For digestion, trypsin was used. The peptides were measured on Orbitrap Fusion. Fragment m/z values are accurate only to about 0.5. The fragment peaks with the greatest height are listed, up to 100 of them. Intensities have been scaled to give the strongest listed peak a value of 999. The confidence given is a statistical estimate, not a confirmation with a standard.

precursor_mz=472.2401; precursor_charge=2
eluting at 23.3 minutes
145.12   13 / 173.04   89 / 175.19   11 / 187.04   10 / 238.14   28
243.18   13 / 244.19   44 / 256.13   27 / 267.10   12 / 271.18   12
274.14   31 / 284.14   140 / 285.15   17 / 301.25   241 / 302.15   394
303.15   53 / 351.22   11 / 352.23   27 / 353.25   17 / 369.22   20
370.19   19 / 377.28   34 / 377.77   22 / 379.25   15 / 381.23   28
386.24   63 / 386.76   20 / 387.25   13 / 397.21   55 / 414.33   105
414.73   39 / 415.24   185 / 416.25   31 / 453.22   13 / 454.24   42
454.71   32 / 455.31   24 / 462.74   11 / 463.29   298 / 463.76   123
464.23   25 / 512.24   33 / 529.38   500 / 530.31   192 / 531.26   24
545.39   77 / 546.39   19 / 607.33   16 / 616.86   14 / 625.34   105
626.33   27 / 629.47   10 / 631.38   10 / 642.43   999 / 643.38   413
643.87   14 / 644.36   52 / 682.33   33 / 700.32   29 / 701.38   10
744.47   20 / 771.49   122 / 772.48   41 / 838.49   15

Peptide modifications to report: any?
None.

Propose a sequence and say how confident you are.
- DGELDLGPK: 99%

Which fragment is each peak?
173.04 b2, 244.19 y2, 274.14 a3, 284.14 b3-H2O, 301.25 y3, 302.15 b3, 386.24 y7(2+), 414.33 y4, 415.24 b4, 416.25 b4+i, 463.29 parent-H2O(2+), 529.38 y5, 530.31 b5, 531.26 b5+i, 625.34 b6-H2O, 626.33 b6-H2O+i, 642.43 y6, 682.33 b7-H2O, 700.32 b7, 701.38 b7+i, 771.49 y7, 772.48 y7+i

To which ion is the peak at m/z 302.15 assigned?
You are looking at b3 at m/z 302.15, which corresponds to the first 3 residues (DGE), charge 1+.

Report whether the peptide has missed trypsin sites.
Count: 0.

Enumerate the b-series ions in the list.
b2, b3, b4, b5 and b7.